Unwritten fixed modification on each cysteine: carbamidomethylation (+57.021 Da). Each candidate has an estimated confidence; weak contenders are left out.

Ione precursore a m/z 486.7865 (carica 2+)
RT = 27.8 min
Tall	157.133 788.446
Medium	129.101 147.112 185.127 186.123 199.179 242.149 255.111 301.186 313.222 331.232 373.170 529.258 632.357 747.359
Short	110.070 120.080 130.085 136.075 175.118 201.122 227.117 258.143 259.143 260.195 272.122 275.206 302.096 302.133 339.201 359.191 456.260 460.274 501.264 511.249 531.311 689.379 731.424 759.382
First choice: ALGVTAEAIK 99%
Modifications: none | Mass error: -6.9 ppm | Intensity explained: 72% | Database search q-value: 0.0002 | Taxon: Flavobacterium johnsoniae
Identified fragments:
ion	m/z
y1	147.11
y2	260.20
y3	331.23
y4	460.27
y5	531.31
y6	632.36
y7	731.42
y8	788.45
b2	185.13
b3	242.15
y1-H2O	129.10
y1-NH3	130.09
y3-H2O	313.22
a2	157.13
int. VT	201.12
int. GVT	258.14
int. AEA	272.12
int. TAE	302.13
int. TAEA	373.17

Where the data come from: In terms of species, the sample is from Flavobacterium johnsoniae UW101. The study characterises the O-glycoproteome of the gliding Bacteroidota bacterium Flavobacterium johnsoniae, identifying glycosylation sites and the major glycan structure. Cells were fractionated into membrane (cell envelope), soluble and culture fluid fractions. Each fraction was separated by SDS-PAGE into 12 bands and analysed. Conditions of this sample: strain: UW101; material: soluble fraction; extract: SDS-PAGE gel bands, trypsin digest. Proteins were proteolysed with trypsin. What were the spectra measured on? Orbitrap Fusion Lumos.